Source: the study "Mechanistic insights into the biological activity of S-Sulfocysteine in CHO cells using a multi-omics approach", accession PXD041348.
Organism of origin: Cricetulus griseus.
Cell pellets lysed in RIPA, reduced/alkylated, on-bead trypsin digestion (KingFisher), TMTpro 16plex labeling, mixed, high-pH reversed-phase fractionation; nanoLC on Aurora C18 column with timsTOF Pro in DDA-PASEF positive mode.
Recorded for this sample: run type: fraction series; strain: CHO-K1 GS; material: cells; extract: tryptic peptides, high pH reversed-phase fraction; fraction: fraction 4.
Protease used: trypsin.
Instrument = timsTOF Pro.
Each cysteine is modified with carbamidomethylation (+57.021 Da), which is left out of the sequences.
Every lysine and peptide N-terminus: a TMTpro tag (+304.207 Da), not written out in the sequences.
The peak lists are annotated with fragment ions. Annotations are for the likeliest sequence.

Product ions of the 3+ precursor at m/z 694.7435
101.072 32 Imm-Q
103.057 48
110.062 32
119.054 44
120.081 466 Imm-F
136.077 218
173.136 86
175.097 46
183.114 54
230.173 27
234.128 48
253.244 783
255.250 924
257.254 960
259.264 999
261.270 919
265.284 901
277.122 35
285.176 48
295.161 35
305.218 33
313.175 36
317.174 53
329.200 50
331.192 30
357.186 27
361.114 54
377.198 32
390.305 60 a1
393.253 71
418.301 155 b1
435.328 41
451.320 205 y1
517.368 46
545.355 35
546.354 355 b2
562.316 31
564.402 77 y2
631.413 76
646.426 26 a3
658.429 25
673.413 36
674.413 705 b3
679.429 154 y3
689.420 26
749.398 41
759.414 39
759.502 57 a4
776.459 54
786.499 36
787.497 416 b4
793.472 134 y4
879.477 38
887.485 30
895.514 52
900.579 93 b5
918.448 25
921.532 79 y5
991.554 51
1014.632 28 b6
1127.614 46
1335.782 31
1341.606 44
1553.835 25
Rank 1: LQQILNFQNDLK
Certainty: confident
Modified residues: only the fixed ones; Formula: C82[13C]14H158N20[15N]4O26; Monoisotopic mass: 2081.2130 Da; Error: -2.1 ppm; Intensity explained: 29%; Bonds covered: 11 of 11; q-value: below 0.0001; From protein: Nesprin-1 (Syne1, A0A9J7K3N8); Species: Cricetulus griseus; Observed mass: 2081.209 Da